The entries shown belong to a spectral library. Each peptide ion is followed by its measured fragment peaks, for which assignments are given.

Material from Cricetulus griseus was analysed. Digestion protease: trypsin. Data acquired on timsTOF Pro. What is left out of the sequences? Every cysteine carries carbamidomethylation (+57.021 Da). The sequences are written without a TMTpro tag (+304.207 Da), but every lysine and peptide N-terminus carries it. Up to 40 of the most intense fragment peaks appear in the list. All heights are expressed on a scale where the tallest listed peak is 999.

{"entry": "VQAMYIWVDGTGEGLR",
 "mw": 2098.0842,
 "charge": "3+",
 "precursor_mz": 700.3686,
 "mz": [136.0770,142.0710,159.0920,175.1210,187.0780,229.1460,231.0910,239.1490,251.2490,255.2520,257.2570,259.2630,263.2670,265.2840,281.1490,285.2260,287.0900,311.2110,315.1800,339.1130,341.2050,343.1780,363.1600,371.2380,404.2810,532.3380,575.3770,603.3760,618.3740,689.3540,731.4590,734.4160,804.3800,844.5500,869.4860,886.4420,897.4790,903.4510,1010.5670,1089.5330],
 "rel_int": [658,95,999,187,185,71,60,61,317,413,504,421,575,478,173,187,82,85,212,144,106,52,51,65,74,206,49,482,186,373,178,552,452,59,76,49,368,321,114,234],
 "label": ["immonium Y","","immonium W","y1+","","","","","","","","","","","","","","","","","","","","","b1+","b2+","a3+","b3+","","y7+","","b4+","y8+","","a5+","","b5+","y9+","b6+","y10+"]}
Probability: 99%